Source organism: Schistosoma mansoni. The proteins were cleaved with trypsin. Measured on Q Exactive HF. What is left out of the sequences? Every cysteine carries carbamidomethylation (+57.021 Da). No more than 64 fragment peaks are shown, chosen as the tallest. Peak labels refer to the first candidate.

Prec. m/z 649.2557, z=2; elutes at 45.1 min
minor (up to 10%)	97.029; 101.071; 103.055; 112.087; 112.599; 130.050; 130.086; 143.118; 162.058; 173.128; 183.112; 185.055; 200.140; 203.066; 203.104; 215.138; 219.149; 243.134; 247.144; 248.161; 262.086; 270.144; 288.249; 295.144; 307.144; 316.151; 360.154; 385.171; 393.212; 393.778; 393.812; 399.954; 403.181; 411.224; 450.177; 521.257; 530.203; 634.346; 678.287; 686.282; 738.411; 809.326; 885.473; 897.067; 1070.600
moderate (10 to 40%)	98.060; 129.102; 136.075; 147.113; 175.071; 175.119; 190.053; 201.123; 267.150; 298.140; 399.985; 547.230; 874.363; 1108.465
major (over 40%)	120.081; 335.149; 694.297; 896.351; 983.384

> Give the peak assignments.
imm F 120.081
y1-H2O 129.102
y1-NH3 130.086
imm Y 136.075
y1 147.113
a1 162.058
b1 190.053
y2 248.161
b3-CH4SO 360.154
y3-H2O 393.212
y3 411.224
y5 686.282
y7 874.363
y9 1108.465

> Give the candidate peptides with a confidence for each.
(+42.01)-M(+15.99)FSSTCDYTK [0.99]
Likely co-fragmented peptide: DSLSSDFPDCR, 2+, precursor 649.77. Ions: y1 175.119, b2 203.066, b3 316.151, y2 335.149, b4 403.181, y3 450.177, y4 547.230, y5 694.297, y6 809.326, y7 896.351, y8 983.384